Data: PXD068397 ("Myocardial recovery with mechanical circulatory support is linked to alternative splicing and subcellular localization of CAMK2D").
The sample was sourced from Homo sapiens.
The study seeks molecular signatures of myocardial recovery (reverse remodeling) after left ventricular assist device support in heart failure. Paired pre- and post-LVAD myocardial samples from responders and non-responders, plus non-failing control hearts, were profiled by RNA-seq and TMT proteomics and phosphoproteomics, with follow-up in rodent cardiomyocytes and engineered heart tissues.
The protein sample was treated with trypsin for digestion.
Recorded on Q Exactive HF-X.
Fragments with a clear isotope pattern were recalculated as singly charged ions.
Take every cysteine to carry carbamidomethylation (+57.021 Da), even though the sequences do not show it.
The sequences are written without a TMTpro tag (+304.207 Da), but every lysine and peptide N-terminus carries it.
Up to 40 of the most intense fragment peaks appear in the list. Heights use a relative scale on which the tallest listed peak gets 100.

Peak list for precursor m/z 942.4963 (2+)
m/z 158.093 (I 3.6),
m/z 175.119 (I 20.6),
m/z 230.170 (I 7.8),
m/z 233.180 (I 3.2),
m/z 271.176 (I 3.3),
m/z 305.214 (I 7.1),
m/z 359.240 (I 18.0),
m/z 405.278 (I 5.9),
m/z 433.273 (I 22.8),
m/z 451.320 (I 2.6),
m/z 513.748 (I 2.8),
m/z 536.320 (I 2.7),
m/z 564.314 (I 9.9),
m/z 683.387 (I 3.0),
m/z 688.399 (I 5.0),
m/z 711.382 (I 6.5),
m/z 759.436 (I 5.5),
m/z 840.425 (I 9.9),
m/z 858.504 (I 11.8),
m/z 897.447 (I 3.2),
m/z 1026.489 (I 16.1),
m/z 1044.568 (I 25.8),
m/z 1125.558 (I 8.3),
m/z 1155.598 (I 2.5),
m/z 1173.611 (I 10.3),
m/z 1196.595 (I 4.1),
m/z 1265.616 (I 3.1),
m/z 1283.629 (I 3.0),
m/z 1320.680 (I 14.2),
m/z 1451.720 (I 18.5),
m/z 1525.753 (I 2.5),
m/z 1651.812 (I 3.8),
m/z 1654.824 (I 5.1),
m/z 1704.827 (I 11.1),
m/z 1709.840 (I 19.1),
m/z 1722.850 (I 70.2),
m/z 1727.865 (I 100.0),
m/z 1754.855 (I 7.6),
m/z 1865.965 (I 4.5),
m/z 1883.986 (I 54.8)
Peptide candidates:
* QMFEGEVASLEALR (confident, 99%)
Modifications: only the fixed ones
Calculated mass: 1882.9783 Da
Error: -0.2 ppm
Species: Homo sapiens
Residues whose order the peaks leave open: L10-E11, A12-L13
Fragment ions:
m/z 1883.99: p
m/z 1044.57: y(10)
m/z 433.27: b(1)
m/z 175.12: y(1)
m/z 1451.72: y(13)
m/z 359.24: y(3)
m/z 1026.49: b(6)
m/z 1320.68: y(12)
m/z 858.50: y(8)
m/z 1173.61: y(11)
m/z 564.31: b(2)
m/z 840.43: b(4)
m/z 1125.56: b(7)
m/z 305.21: cleaved tag
m/z 711.38: b(3)
m/z 405.28: a(1)
m/z 759.44: y(7)
m/z 688.40: y(6)
m/z 1196.60: b(8)
m/z 158.09: y(1)-NH3
m/z 271.18: y(2)-NH3
m/z 897.45: b(5)
m/z 1265.62: b(9)-H2O
m/z 1283.63: b(9)
m/z 683.39: a(3)
m/z 536.32: a(2)
m/z 1525.75: b(11)
m/z 1155.60: y(11)-H2O